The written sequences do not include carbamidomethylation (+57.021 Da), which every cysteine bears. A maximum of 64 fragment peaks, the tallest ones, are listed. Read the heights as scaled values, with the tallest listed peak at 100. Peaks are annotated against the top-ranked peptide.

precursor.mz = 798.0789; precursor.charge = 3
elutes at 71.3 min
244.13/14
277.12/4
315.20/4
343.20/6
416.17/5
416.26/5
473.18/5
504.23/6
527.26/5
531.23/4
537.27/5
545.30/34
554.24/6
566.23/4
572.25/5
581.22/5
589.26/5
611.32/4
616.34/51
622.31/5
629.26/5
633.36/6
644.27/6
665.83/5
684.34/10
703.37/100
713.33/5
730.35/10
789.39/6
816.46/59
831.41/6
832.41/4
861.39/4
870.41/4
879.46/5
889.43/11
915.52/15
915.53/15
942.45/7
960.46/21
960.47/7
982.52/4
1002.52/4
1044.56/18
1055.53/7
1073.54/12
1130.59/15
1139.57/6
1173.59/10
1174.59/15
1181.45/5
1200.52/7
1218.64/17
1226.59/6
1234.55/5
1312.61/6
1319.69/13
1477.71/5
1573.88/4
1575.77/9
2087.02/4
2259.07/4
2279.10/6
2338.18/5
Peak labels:
ion	m/z
y3+ +QIR	416.26
y4+ +E	545.30
y5+ +A	616.34
y6+ +S	703.37
y7+ +L	816.46
y8+ +V	915.52
y9+ +E	1044.56
y11+ +SS	1218.64
y12+ +T	1319.69
b3+ +TAA	244.13
b4+ +V	343.20
b8+	889.43
b9+ +A	960.46
b10+ +L	1073.54
b11+ +T	1174.59
b14+ +SSE	1477.71
b6-H2O+	572.25
b9-H2O+	942.45
b10-H2O+	1055.53
b20-H2O+	2087.02
a4+	315.20
Candidate: TAAVSCLWALTSSEVLSAEQIR
Confidence: very strong, 99%
Close rivals: none
PTMs: only the fixed ones | Calculated monoisotopic mass: 2391.2104 Da | Intensity explained: 62% | Backbone bonds with an ion: 13 of 21 | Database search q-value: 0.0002 | Precursor neutral mass: 2391.215 Da | Residues whose order the peaks leave open: T1-A3, S5-W8, Q20-R22

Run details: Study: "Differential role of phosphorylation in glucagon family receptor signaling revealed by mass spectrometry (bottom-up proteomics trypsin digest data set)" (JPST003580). Sampled organism(s): Homo sapiens. Conditions of this sample: strain: FreeStyle 293-F; material: cells; treatment: biotinylated GCGR agonist; dose: 1 µM; time: 10 min. Peptides were produced with trypsin as the protease.